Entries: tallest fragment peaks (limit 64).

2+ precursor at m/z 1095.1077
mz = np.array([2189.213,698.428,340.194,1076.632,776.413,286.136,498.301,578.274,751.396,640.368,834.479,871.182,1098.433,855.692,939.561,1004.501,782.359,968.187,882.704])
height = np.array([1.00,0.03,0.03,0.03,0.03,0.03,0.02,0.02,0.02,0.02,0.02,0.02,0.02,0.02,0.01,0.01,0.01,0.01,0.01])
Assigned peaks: 698.43 y6; 939.56 y8; 1076.63 y9; 286.14 b3; 498.30 b5
Top hit: AVDLVVGPQAYHQLPELIAR (90%)
Calculated monoisotopic mass: 2188.2004 Da
Intensity explained: 9%
Backbone bonds with an ion: 5 of 19
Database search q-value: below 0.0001
Protein match: tRNA-2-methylthio-N(6)-dimethylallyladenosine synthase (miaB, A0A0H3C5U7)
Position in protein: 105-124
Organism: Caulobacter vibrioides
Measured neutral mass: 2188.201 Da
Stretches of unproven order: A1-D3, L4-V5, V6-Y11, Q13-L14, P15-R20

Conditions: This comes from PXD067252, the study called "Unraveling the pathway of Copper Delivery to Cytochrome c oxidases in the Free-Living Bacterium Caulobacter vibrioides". Sample from Caulobacter vibrioides NA1000. Experimental condition: strain: NA1000; material: whole cells. Proteolysis: trypsin. Spectra from timsTOF Pro.